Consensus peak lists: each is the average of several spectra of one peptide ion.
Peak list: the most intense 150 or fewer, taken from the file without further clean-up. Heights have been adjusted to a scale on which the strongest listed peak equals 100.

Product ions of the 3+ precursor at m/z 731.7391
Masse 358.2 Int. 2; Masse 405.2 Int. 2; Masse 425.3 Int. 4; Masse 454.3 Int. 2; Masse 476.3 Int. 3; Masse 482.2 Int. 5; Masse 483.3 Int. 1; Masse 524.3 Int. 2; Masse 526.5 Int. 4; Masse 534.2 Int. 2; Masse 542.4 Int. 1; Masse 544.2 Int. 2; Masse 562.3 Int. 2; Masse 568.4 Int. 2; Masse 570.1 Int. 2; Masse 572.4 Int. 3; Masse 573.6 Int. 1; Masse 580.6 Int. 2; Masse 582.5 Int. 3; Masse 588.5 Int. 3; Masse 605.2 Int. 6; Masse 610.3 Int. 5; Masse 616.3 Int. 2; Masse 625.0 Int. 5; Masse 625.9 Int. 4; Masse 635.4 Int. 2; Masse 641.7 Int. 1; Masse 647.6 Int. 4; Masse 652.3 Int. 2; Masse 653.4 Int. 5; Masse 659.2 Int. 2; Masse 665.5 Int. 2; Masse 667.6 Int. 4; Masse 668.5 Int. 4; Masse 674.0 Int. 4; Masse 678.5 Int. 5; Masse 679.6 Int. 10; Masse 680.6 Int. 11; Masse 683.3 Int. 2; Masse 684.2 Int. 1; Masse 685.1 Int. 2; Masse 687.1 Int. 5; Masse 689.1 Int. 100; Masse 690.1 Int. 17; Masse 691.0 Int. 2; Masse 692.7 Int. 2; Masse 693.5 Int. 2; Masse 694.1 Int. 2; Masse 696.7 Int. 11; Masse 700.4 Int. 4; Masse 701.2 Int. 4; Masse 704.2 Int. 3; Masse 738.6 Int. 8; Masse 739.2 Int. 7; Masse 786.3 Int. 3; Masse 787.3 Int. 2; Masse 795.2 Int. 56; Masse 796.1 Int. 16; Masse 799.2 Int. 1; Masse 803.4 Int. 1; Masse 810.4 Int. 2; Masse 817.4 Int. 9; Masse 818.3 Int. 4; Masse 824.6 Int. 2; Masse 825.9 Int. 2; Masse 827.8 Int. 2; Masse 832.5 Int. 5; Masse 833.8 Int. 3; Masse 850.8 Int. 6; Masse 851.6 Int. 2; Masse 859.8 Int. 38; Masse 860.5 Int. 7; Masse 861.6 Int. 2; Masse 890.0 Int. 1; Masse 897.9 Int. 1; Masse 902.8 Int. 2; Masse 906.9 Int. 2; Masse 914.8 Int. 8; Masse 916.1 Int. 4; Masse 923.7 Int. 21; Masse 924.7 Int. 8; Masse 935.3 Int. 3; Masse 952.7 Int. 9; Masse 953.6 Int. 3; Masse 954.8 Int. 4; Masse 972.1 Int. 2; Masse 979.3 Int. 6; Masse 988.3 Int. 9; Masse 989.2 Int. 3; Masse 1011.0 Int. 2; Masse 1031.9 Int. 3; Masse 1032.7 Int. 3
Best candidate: AFEQEIVPVEVPVGRGKPNK [99%]
Explained intensity: 48%
Protein: Acetyl-CoA acetyltransferase (erg10, Q9UQW6)
Residues: 196-215
Taxon: Schizosaccharomyces pombe
Order taken from the database: A1-F2, P8-V11, P12-K17, P18-K20
What each peak is: 689.1 [y13^2], 795.2 [y15^2], 859.8 [y16^2], 923.7 [y17^2], 817.4 [b7], 988.3 [y18^2], 952.7 [y9], 738.6 [y14^2], 605.2 [b5], 818.3 [b7 M+1], 953.6 [y9 M+1], 476.3 [b4], 358.2 [y3]

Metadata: In terms of species, the sample is from Schizosaccharomyces pombe. The spectra were recorded with CID fragmentation. The fragment scans are low resolution (about ±0.5 m/z).